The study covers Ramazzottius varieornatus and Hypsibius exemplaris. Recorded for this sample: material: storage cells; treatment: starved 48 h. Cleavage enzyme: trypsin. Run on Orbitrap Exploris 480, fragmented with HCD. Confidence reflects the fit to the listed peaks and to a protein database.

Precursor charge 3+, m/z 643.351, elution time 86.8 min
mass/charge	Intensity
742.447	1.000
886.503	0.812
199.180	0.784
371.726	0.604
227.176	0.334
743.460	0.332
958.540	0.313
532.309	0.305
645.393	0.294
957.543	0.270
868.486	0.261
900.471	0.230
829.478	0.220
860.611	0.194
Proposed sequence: LLADSLETGAAGSPLSAQVK
Estimated confidence: fairly high, 90%
Mods: none | Elemental formula: C83H142N22O30 | Theoretical neutral mass: 1927.0262 Da | Cleavages seen: 8 of 19 | From protein: Spectrin beta chain, non-erythrocytic 5 (BV898_18576, A0A9X6NHU7) | Protein's organism: Hypsibius exemplaris
Peak labels: 199.180 = a2, 227.176 = b2, 371.726 = y7^2+, 532.309 = y5, 645.393 = y6, 742.447 = y7, 829.478 = y8, 868.486 = y9-H2O, 886.503 = y9, 900.471 = b9, 957.543 = y10, 958.540 = y10 M+1